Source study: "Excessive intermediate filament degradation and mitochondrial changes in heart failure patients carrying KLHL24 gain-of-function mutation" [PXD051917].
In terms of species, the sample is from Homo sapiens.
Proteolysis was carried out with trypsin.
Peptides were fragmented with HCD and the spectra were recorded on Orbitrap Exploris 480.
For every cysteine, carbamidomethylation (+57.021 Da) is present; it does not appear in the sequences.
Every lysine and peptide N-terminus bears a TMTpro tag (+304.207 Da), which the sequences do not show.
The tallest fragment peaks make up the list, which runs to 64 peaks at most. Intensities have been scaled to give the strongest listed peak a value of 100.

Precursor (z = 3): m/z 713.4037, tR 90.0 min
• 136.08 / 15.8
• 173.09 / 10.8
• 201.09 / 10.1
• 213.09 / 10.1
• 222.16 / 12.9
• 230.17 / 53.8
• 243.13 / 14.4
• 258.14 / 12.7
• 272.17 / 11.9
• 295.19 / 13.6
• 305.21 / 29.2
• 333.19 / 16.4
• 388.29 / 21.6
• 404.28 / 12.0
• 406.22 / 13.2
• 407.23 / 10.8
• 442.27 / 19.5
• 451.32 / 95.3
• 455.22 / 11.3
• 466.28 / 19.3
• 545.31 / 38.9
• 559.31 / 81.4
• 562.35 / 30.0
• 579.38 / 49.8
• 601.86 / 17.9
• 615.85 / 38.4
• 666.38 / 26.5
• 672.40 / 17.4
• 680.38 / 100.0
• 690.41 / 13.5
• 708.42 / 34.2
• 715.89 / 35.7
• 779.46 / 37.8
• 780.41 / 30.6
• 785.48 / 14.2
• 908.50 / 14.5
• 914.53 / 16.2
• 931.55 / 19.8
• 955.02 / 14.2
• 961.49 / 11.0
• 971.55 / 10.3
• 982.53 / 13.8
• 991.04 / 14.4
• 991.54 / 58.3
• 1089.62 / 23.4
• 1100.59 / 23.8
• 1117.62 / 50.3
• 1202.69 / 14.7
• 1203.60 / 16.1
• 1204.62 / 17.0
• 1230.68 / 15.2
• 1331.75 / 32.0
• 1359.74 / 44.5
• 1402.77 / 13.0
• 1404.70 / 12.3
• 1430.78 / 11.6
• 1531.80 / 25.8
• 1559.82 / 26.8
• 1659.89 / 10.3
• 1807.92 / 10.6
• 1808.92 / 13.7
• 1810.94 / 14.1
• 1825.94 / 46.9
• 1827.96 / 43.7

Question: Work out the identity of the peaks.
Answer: 451.32 -> y_1 +K; 579.38 -> y_2 +Q; 708.42 -> y_3 +E; 779.46 -> y_4 +A; 908.50 -> y_5 +E; 404.28 -> b_1 +V; 931.55 -> b_5; 466.28 -> b_5^2+; 1117.62 -> b_7 +GE; 559.31 -> b_7^2+; 615.85 -> b_8^2+ +L; 1359.74 -> b_9 +E; 680.38 -> b_9^2+; 1430.78 -> b_10 +A; 715.89 -> b_10^2+; 1559.82 -> b_11 +E; 780.41 -> b_11^2+; 562.35 -> y_2-17; 690.41 -> y_3-18; 672.40 -> b_3-17; 785.48 -> b_4-17; 914.53 -> b_5-17; 971.55 -> b_6-17; 1100.59 -> b_7-17; 1089.62 -> a_7; 1331.75 -> a_9; 173.09 -> internal EA-28; 201.09 -> internal EA; 243.13 -> internal EL; 305.21 -> intact tag

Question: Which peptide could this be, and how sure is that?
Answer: VRELEGELEAEQK 0.99

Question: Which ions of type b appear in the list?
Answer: b1, b5, b7, b8, b9, b10 and b11.